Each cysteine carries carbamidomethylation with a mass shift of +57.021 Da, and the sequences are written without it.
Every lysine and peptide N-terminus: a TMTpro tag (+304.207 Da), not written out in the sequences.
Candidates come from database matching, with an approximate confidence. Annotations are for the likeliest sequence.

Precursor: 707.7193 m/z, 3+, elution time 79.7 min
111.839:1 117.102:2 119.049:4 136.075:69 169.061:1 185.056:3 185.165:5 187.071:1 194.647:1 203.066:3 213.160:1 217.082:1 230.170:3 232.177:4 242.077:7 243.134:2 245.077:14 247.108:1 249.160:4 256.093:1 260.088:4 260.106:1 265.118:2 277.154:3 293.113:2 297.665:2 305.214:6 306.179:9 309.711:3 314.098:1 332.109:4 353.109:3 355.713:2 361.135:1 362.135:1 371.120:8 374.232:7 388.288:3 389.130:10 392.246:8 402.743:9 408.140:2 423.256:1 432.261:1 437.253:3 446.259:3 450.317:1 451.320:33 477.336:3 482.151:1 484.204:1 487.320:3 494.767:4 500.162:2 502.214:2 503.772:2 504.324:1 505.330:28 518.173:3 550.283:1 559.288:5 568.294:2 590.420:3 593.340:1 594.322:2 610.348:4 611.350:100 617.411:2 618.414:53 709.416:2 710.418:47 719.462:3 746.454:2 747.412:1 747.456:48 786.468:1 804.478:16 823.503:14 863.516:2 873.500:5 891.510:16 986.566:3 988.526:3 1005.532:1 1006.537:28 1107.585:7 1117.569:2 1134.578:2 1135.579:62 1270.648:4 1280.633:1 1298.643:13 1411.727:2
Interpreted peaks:
  451.320 y1 +K
  611.350 y2 +C
  306.179 y2 2+
  710.418 y3 +V
  355.713 y3 2+
  823.503 y4 +L
  986.566 y5 +Y
  392.246 b1 +S
  505.330 b2 +I
  618.414 b3 +L
  747.456 b4 +E
  804.478 b5 +G
  891.510 b6 +S
  1006.537 b7 +D
  1135.579 b8 +E
  1298.643 b9 +Y
  1411.727 b10 +L
  593.340 y2-H2O
  594.322 y2-NH3
  297.665 y2-NH3 2+
  487.320 b2-H2O
  786.468 b5-H2O
  873.500 b6-H2O
  988.526 b7-H2O
  1117.569 b8-H2O
  1280.633 b9-H2O
  477.336 a2
  590.420 a3
  719.462 a4
  863.516 a6
  1107.585 a8
  1270.648 a9
  169.061 internal-EG-H2O
  185.056 internal-SD-H2O
  185.165 internal-LV-CO
  187.071 internal-EG
  203.066 internal-SD
  213.160 internal-LV
  217.082 internal-DE-CO
  242.077 internal-GSD-H2O
  243.134 internal-LE
  245.077 internal-DE
  249.160 internal-YL-CO
  260.088 internal-GSD
  260.106 internal-VC
  265.118 internal-EY-CO
  277.154 internal-YL
  293.113 internal-EY
  314.098 internal-SDE-H2O
  332.109 internal-SDE
  389.130 internal-EGSD
  408.140 internal-DEY
  136.075 imm. Y
  305.214 tag ion
Sequence: SILEGSDEYLVCK
Probability: 99%
Monoisotopic mass: 2120.1321 Da | Explained intensity: 87% | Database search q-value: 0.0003

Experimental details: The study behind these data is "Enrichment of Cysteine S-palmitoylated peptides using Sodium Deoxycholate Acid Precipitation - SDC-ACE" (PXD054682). The study covers Acyrthosiphon pisum and Mus musculus. Recorded for this sample: material: tissue membrane protein fraction (pooled TMT mix of six tissues); tmt channels: kidney, heart, brain, liver, brown adipose tissue, white adipose tissue (2 replicates each), tissue mixture; extract: SDC-ACE enriched de-palmitoylated peptides; method: TMTpro labelling, high pH RP fractionation, Orbitrap Exploris 480, HCD; fraction: high pH fraction 05. Proteins were subjected to digestion with trypsin. Fragmentation technique: HCD.